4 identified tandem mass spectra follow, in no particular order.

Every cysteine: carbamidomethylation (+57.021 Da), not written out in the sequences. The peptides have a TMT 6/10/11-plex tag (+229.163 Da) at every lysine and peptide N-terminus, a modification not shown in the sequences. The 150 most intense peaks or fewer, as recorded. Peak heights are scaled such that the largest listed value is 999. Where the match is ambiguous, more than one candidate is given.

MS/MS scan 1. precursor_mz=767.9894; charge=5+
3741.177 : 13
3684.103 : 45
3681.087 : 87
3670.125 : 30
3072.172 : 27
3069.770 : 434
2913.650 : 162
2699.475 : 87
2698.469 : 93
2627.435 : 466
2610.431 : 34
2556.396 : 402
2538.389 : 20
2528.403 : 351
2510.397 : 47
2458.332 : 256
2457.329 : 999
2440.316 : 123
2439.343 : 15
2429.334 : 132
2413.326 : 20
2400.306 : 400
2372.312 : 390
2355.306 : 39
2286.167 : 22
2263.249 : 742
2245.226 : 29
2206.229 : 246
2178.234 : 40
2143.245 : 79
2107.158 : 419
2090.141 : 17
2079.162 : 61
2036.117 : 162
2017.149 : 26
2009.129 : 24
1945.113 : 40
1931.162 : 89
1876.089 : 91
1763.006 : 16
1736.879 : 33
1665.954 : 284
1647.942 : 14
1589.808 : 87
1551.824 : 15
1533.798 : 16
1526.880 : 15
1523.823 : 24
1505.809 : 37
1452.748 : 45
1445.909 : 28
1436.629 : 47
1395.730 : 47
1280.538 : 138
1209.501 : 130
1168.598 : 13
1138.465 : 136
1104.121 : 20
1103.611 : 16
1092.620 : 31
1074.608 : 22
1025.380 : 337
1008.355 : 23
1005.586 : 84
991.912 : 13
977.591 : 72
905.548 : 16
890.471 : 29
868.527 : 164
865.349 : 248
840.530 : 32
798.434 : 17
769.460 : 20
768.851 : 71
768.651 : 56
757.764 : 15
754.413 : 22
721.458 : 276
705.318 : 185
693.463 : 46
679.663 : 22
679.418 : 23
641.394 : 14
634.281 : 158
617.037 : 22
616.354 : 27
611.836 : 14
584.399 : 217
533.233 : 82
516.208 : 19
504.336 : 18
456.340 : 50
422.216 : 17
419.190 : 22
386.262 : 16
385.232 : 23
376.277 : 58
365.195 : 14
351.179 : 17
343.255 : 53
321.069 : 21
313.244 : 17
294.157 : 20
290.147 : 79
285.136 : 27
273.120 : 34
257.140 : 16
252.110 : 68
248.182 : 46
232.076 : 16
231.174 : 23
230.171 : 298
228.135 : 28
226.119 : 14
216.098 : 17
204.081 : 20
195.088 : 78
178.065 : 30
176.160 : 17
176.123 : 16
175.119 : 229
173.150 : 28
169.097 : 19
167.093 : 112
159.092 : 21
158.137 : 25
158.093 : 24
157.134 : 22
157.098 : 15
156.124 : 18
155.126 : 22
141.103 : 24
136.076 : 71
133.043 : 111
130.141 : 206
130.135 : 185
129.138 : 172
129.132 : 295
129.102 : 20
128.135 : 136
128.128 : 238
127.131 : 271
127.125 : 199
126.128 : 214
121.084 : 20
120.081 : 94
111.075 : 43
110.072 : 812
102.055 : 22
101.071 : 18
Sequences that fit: {"ILQHFHSESKPICAVGHGVAALCCATNEDR": "secure, 99%"}
Backbone bonds with an ion: 27 of 29; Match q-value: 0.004
Explained peaks: b18 2457.329, Imm-H 110.072, b16 2263.249, b20 2627.435, b14 2107.158, b19 2556.396, b17 2400.306, a17 2372.312, a19 2528.403, y8 1025.380, tag ion 230.171, reporter 129.132, b10 1665.954, b4 721.458, reporter 127.131, b18 isotope 2458.332, y7 865.349, b15 2206.229, reporter 128.128, y1 175.119, b3 584.399, reporter 126.128, reporter 130.141, reporter 127.125, y6 705.318, reporter 130.135, reporter 129.138, b5 868.527, b13 2036.117, y5 634.281, y11 1280.538, reporter 128.135, y9 1138.465, a18 2429.334, y10 1209.501, b18-NH3 2440.316, internal GH-CO 167.093, Imm-C(cam) 133.043, Imm-F 120.081, b21 2698.469, b12 1876.089, b21 isotope 2699.475, b6 1005.586, y4 533.233, y2 290.147, internal GH 195.088, a6 977.591, internal GHG 252.110, a14 2079.162, b1 343.255, b2 456.340, y13 1436.629, a4 693.463, Imm-H isotope 111.075, a15 2178.234, y2-NH3 273.120, b20-NH3 2610.431, a5 840.530, b7 1092.620, b16-H2O 2245.226, internal AVG 228.135, internal HF 285.136, y1-NH3 158.093, y8-NH3 1008.355, tag ion isotope 231.174, b7-H2O 1074.608, Imm-E 102.055, y3 419.190, internal CC 321.069, b19-H2O 2538.389, b15++ isotope 1104.121, internal VGH 294.157, Imm-F isotope 121.084, internal VG-CO 129.102, internal CA-CO 204.081, y4-NH3 516.208, Imm-Q 101.071, internal VGHG 351.179, b14-NH3 2090.141, internal TN 216.098, y1 isotope 176.123, b15++ 1103.611, internal HF-CO 257.140, b11 1763.006, internal CA 232.076, internal VG 157.098, b10-H2O 1647.942, internal AVGH 365.195

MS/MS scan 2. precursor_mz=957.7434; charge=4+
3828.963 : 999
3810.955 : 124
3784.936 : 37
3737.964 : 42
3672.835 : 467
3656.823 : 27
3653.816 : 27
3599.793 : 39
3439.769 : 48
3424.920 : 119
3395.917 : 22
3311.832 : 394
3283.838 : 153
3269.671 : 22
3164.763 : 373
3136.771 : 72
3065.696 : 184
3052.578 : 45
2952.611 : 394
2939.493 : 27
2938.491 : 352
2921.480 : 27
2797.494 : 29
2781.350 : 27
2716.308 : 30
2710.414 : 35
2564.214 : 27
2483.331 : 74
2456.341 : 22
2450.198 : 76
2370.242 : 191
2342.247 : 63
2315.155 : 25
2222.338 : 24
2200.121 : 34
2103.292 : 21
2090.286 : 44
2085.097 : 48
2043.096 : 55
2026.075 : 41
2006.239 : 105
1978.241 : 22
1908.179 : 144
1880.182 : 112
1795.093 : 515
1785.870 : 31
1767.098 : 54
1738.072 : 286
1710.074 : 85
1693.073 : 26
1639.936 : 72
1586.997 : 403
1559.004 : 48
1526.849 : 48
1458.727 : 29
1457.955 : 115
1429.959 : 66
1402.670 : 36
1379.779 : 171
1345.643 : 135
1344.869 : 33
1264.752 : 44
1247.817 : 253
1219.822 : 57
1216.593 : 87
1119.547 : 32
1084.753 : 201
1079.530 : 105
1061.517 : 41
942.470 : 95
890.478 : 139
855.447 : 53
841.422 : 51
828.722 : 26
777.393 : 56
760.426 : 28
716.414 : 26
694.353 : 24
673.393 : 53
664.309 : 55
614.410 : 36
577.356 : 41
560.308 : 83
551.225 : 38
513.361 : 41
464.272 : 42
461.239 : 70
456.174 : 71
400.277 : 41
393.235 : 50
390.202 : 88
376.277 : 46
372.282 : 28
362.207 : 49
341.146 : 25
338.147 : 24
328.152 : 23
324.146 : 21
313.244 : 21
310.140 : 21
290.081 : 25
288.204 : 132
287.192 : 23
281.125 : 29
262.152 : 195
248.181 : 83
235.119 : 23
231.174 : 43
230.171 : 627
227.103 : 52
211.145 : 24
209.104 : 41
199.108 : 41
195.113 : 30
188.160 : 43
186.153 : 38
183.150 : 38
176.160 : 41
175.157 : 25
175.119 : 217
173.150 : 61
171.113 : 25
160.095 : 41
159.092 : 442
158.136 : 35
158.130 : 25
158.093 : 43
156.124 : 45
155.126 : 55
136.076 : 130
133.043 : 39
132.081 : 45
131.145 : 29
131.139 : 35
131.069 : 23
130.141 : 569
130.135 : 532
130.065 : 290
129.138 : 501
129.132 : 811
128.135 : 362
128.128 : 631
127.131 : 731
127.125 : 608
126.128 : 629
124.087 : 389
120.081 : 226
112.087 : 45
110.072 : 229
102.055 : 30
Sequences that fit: {"CAVLSFKDFLSCRPTEIPENDILLCESR": "secure, 99%"}
Backbone bonds with an ion: 20 of 27; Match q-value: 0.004
Explained peaks: reporter 129.132, reporter 127.131, reporter 128.128, reporter 126.128, tag ion 230.171, reporter 127.125, reporter 130.141, reporter 130.135, reporter 129.138, reporter 128.135, b21 2938.491, Imm-F 120.081, y1 175.119, y2 262.152, b16 2370.242, b8 1379.779, y7 890.478, y11 1345.643, b1 390.202, y20-NH3++ 1216.593, b3 560.308, b17 2483.331, b10 1639.936, internal PEND 456.174, b2 461.239, a16 2342.247, y6 777.393, y5 664.309, b13 2043.096, b4 673.393, a1 362.207, b9 1526.849, Imm-R-NH3 112.087, b7 1264.752, tag ion isotope 231.174, y1-NH3 158.093, b13-NH3 2026.075, Imm-C(cam) 133.043, y4 551.225, reporter 131.139, y9 1119.547, y15 1785.870, Imm-E 102.055, reporter 131.145, y12 1458.727, b5 760.426, y21 2564.214, b21 isotope 2939.493, y22 2921.480, internal PEN 341.146, internal PTE 328.152, internal PTE-H2O 310.140, y5-NH3++ 324.146

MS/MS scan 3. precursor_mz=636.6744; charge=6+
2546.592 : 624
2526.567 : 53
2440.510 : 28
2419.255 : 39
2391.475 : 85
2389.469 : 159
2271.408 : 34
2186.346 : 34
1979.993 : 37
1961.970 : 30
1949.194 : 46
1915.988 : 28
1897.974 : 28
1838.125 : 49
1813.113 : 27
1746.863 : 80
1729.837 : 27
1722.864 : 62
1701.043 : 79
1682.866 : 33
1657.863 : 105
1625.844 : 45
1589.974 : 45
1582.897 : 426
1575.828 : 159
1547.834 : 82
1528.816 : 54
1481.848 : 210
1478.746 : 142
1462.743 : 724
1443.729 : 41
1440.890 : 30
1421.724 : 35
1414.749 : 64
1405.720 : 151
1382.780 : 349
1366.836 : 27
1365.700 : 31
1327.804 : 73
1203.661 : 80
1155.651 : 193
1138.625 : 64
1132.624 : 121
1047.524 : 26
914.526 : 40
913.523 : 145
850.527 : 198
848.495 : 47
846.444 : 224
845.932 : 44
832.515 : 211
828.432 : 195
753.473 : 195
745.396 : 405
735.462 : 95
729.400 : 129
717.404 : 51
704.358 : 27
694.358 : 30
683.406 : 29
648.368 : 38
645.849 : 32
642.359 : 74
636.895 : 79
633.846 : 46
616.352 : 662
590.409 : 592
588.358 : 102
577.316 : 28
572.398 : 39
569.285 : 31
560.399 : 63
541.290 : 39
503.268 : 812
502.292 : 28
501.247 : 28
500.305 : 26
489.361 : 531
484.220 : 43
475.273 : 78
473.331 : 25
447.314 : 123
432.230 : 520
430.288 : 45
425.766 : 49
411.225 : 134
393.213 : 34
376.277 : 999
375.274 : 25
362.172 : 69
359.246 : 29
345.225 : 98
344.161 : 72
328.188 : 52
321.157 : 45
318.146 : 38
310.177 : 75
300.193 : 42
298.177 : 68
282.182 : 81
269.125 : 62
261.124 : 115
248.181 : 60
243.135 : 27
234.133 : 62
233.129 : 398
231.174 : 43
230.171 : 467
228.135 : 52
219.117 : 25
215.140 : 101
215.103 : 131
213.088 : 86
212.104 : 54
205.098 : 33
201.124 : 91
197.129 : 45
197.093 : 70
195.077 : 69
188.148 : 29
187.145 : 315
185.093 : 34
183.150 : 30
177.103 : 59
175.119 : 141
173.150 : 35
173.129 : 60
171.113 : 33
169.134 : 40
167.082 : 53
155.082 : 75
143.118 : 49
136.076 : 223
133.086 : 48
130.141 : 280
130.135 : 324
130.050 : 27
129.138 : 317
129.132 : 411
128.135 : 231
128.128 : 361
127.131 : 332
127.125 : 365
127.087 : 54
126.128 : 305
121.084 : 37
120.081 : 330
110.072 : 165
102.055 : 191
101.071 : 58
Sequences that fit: {"SDALETLGFLNHYQM(+15.99)KNPNGPYPYTLK": "probable, 90%"}
Backbone bonds with an ion: 11 of 26; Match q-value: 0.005
Explained peaks: y1 376.277, b3 503.268, b4 616.352, y3 590.409, y2 489.361, b2 432.230, tag ion 230.171, reporter 129.132, b5 745.396, internal PY-CO 233.129, reporter 127.125, reporter 128.128, reporter 127.131, Imm-F 120.081, reporter 130.135, reporter 129.138, internal TL-CO 187.145, reporter 126.128, reporter 130.141, reporter 128.135, b6 846.444, Imm-Y 136.076, y5-H2O 832.515, y5 850.527, b6-H2O 828.432, y4 753.473, Imm-E 102.055, Imm-H 110.072, internal PY 261.124, a4 588.358, internal TL 215.140, y4-H2O 735.462, a3 475.273, internal GP 155.082, internal PYT-H2O 344.161, internal PYT 362.172, internal PY-CO isotope 234.133, internal PNG 269.125, internal GF-CO 177.103, Imm-Q 101.071, internal NP 212.104, internal GP-CO 127.087, internal LN 228.135, a5 717.404, internal LG-CO 143.118, y5++ 425.766, internal TL-H2O 197.129, b13++ 845.932, tag ion isotope 231.174, b17-H2O 2419.255, y3-H2O 572.398, internal GPY 318.146, Imm-F isotope 121.084, internal LG 171.113, internal GF 205.098, internal TL-CO isotope 188.148, internal KNPN 683.406, internal LE 243.135

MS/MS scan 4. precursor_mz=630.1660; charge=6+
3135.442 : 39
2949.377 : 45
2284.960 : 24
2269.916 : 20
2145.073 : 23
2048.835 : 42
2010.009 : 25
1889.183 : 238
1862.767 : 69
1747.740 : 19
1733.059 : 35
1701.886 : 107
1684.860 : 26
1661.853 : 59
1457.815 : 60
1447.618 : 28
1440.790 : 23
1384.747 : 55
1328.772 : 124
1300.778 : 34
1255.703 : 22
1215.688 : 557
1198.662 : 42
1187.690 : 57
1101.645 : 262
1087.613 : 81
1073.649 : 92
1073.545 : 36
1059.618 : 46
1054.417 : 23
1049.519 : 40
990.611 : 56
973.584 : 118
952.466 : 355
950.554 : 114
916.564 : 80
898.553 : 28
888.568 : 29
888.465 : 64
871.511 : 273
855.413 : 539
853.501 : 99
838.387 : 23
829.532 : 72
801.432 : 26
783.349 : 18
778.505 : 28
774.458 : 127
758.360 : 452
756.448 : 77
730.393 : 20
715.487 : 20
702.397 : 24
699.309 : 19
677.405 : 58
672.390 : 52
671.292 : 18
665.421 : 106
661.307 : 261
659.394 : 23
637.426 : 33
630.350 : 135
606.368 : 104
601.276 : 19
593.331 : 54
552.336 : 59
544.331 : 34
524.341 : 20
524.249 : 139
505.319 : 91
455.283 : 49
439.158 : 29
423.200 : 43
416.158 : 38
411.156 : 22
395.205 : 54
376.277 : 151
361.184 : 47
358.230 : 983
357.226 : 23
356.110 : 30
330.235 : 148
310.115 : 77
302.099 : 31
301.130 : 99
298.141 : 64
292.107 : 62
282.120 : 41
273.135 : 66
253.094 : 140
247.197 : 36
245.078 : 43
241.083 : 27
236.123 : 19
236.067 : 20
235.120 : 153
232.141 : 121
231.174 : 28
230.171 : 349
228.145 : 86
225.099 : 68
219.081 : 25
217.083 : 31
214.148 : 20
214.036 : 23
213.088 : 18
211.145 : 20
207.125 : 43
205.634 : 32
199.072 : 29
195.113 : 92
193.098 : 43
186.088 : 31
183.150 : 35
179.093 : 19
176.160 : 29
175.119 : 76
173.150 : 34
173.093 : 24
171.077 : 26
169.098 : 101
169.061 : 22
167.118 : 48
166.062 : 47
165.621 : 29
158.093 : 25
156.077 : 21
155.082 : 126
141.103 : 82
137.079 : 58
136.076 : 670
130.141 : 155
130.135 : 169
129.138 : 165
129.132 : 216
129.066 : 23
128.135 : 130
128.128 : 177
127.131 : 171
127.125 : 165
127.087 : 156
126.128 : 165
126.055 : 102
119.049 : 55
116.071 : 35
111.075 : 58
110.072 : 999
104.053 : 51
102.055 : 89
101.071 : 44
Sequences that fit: {"QKNSGQNLEEDMGQSEQKADPPATEK": "secure, 99%"}
Backbone bonds with an ion: 16 of 25; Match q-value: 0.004
Explained peaks: b1 358.230, b7 1215.688, tag ion 230.171, y6 871.511, b6 1101.645, reporter 129.132, reporter 128.128, reporter 127.131, reporter 130.135, reporter 127.125, reporter 126.128, reporter 129.138, reporter 130.141, y1 376.277, a1 330.235, reporter 128.135, y5 774.458, b8 1328.772, b5 973.584, b11 1701.886, y3 606.368, y6-H2O 853.501, a6 1073.649, y2 505.319, Imm-E 102.055, b4 916.564, y5-H2O 756.448, b3 829.532, b9 1457.815, y4 677.405, a7 1187.690, internal QKAD 672.390, Imm-M 104.053, Imm-Q 101.071, b7-NH3 1198.662, internal KAD 544.331, a8 1300.778, a4 888.568, tag ion isotope 231.174, b4-H2O 898.553, b11-NH3 1684.860, internal SEQK 702.397, y4-H2O 659.394, b9-NH3 1440.790, b2 715.487

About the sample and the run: Sample: Homo sapiens. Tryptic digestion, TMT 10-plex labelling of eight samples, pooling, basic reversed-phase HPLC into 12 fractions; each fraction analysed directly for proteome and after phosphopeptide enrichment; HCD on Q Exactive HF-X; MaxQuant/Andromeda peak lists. The enzyme used for digestion was trypsin. Run on Q Exactive HF-X. Where isotope peaks gave a fragment's charge, it was converted to its singly charged m/z.